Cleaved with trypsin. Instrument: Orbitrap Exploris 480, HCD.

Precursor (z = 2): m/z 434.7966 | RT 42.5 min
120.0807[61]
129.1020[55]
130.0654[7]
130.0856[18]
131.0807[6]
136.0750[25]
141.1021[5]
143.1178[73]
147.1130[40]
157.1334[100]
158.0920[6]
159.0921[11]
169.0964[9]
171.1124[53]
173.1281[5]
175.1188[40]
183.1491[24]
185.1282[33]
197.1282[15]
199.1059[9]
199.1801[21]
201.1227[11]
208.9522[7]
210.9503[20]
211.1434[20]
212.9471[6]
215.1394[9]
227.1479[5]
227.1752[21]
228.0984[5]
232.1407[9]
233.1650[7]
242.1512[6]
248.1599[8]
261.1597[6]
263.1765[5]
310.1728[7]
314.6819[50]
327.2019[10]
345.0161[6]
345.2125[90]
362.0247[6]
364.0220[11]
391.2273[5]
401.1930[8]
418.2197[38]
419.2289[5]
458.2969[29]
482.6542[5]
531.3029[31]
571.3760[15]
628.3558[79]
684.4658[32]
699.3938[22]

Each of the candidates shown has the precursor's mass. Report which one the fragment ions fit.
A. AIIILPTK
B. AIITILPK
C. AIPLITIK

It's A: AIIILPTK. Looking at matched b and y ions, we get 7 for A, 4 for B and 3 for C.

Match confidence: 99%
Peak assignments:
m/z 129.1020: y1-H2O
m/z 130.0856: y1-NH3
m/z 147.1130: y1
m/z 157.1334: a2
m/z 185.1282: b2
m/z 248.1599: y2
m/z 327.2019: y3-H2O
m/z 345.2125: y3
m/z 458.2969: y4
m/z 571.3760: y5
m/z 684.4658: y6
Another precursor seems to contribute: GLAPLWGR, 2+, precursor 435.25. Ions: b2 171.1124, y1 175.1188, y2 232.1407, b3 242.1512, y3 418.2197, y4 531.3029, y5 628.3558, y6 699.3938